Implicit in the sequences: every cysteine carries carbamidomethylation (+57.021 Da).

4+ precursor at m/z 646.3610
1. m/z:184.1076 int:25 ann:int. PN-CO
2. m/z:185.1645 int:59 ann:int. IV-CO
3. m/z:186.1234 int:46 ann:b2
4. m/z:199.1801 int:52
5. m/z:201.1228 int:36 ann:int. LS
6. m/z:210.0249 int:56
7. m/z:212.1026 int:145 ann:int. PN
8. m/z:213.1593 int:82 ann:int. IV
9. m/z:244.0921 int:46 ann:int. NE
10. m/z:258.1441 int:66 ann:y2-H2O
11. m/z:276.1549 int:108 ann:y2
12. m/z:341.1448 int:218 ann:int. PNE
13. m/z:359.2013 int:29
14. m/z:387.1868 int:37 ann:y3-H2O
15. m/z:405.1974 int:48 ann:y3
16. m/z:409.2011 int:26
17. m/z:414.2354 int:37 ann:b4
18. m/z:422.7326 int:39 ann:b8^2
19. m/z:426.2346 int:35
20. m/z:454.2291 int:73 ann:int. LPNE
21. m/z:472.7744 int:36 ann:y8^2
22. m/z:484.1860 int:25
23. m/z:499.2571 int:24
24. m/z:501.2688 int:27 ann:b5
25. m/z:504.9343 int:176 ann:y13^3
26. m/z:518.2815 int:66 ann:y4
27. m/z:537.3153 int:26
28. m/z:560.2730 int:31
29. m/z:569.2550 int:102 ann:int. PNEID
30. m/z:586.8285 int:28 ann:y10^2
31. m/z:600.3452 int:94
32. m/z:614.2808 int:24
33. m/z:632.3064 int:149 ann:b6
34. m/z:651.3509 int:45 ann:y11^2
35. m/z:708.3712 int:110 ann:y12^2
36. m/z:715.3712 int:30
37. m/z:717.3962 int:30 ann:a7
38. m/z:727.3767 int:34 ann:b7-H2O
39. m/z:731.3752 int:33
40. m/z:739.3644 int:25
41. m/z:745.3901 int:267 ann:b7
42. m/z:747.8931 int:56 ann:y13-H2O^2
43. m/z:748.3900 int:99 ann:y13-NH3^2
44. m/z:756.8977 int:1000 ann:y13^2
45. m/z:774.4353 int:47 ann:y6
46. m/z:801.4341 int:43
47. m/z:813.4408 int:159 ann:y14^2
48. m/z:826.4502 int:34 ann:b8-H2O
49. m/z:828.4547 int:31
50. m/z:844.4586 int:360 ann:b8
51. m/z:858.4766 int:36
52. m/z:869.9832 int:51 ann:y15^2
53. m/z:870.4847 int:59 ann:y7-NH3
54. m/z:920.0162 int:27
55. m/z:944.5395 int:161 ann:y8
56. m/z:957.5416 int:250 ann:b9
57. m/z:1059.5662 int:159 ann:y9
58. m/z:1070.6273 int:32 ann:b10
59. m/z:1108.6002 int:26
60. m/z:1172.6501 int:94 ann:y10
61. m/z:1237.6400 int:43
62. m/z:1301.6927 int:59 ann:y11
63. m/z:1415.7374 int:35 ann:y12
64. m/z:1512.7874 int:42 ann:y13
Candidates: {"GKDLSMIVLLPNEIDGLQKLEEK": "secure, 99%"}
PTMs: none
Formula: C114H196N28O37S
Calculated monoisotopic mass: 2581.4037 Da
Error: +4.3 ppm
Backbone bonds with an ion: 17 of 22
Measured neutral mass: 2581.415 Da
Stretches of unproven order: G1-K2, D3-L4, G16-L17, Q18-K19, E22-K23

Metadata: Species sampled: Homo sapiens. Cleavage enzyme: trypsin. What were the spectra measured on? Q Exactive HF.